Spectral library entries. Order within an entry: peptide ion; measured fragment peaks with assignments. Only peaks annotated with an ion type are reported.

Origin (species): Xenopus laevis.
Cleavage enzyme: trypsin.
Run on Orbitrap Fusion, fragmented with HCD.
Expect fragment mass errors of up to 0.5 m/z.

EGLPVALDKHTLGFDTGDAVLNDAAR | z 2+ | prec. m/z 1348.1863
169.2	36	b2-H2O+
175.0	52	y1+
317.2	85	y3+
478.2	34	b5-H2O+
496.3	86	b5+
539.2	39	a6+
546.3	33	y5+
567.2	64	b6+
659.4	60	y6+
680.3	45	b7+
829.4	151	y8+
830.4	48	y8+ iso1
887.1	49	y17++
923.4	48	b9+
951.0	164	y18++
1042.5	86	b10-H2O+
1100.7	135	y21++
1102.4	155	y11+
1161.5	73	b11+
1198.8	243	y23++
1274.7	46	b12+
1331.5	101	b13+
1339.4	999	p-H2O++
1340.1	241	p-NH3++
1421.7	89	y14+
1422.8	59	y14+ iso1
1565.7	47	a15+
1593.8	39	b15+
1635.7	33	y16+
1772.7	43	y17+
ID confidence: 0.99

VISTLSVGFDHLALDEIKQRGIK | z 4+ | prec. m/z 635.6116
185.1	774	a2+
213.2	194	b2+
421.8	132	y7++
614.3	144	y16+++
647.1	112	y17+++ or b18+++
676.2	237	y18+++
714.1	164	y19+++
761.2	213	y13++
818.7	181	y14++
920.6	999	y16++
969.8	127	y17++ or b18++
1013.8	559	y18++
1070.4	224	y19++
1199.8	42	y10+
1200.6	33	y10+ iso1
1270.6	80	y11+
1271.6	62	y11+ iso1
1383.7	38	y12+
ID confidence: 0.99

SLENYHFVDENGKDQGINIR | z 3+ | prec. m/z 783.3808
173.2	999	a2+
175.1	203	y1+
201.1	283	b2+
330.1	125	b3+
385.2	74	y3-NH3+
402.2	203	y3+
415.1	108	y11+++
444.2	123	b4+
472.2	109	y8++
500.8	250	y9++
515.4	108	y4+
557.6	120	y10++
572.3	426	y5+
573.3	163	y5+ iso1
607.2	124	b5+
613.4	147	y11-H2O++
622.4	226	y11++
673.9	172	y17+++
679.8	168	y12++
683.4	137	y6-NH3+
700.3	402	y6+
716.9	343	y18+++
803.0	402	y14++
815.3	787	y7+
816.4	448	y7+ iso1
871.7	528	y15++
943.4	88	y8+
953.2	321	y16++
990.5	156	b8+
1000.4	172	y9+
1010.4	223	y17++
1105.5	83	b9+
1114.6	103	y10+
1234.4	97	b10+
1235.5	83	b10+ iso1
1358.7	103	y12+
1359.6	95	y12+ iso1
1604.8	82	y14+
ID confidence: 0.99

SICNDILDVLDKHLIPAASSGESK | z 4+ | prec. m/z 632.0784
129.1	97	y1-H2O+
173.1	999	a2+
201.1	227	b2+
216.2	77	y2-H2O+
234.2	108	y2+
333.1	239	y7++
401.1	89	b4-NH3+
417.3	278	y9++
420.2	58	y4+
507.2	71	y5+
594.3	118	y6+
776.9	81	y15++
833.4	539	y9+
834.4	248	y9+ iso1
884.0	102	y17++
931.5	285	b17++ or y18-H2O++
940.6	119	y18++
945.5	101	a9+
1044.6	130	b20-H2O++
1054.7	74	y20++
1196.6	45	y12+
ID confidence: 0.99

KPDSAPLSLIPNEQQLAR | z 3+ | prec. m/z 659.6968
175.2	94	y1+
229.1	48	y2-NH3+
246.1	51	y2+
341.1	42	b3+
455.3	51	b9++
478.4	381	y8++
499.2	66	b5+
534.9	69	y9++
615.3	51	y5+
709.3	64	b7+
744.3	76	y6+
778.5	181	b8-H2O+
796.4	187	b8+
797.5	69	b8+ iso1
858.4	135	y7+
891.5	71	b9-H2O+
909.5	400	b9+
910.4	141	b9+ iso1
955.4	999	y8+
956.4	365	y8+ iso1
1022.5	109	b10+
1023.6	59	b10+ iso1
ID confidence: 0.99